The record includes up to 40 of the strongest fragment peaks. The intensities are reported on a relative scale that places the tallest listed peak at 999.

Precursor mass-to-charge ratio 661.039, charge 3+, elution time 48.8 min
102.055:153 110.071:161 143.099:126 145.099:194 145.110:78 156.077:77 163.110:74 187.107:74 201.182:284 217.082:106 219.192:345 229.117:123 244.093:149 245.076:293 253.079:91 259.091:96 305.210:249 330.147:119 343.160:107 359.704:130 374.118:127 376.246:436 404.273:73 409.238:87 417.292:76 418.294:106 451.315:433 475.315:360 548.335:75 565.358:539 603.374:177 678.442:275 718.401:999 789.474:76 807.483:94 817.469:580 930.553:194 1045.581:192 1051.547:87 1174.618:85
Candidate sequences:
1. (itraq8)-AVQDVIDEELNK(itraq8) 99%
Modified residues: an iTRAQ 8-plex tag on the N-terminus and an iTRAQ 8-plex tag on K12 | Calculated mass: 1980.0989 Da | Share of listed intensity explained: 74% | Bonds covered: 11 of 11 | Protein match: Lon protease homolog, mitochondrial (C7M84_011151, A0A3R7QKR6) | Neutral mass: 1980.095 Da | Order not fixed by the main ion series: none
Peak annotations:
ion	m/z
E immonium	102.055
internal DE-CO	217.082
internal ID	229.117
internal QD	244.093
internal DE	245.076
internal EE	259.091
intact tag	305.210
internal VQD	343.160
internal DEE	374.118
b1	376.246
y1	451.315
b2	475.315
y2-NH3	548.335
y2	565.358
b3	603.374
y3	678.442
b4	718.401
y4-H2O	789.474
y4	807.483
b5	817.469
b6	930.553
b7	1045.581
y6	1051.547
b8	1174.618

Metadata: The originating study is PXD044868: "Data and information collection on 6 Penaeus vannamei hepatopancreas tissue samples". The biological source of the sample is Penaeus vannamei. Experimental condition: material: hepatopancreas; treatment: white spot syndrome virus infection; time: 12 h post infection. Protein cleavage by trypsin. Note that the instrument was Q Exactive HF.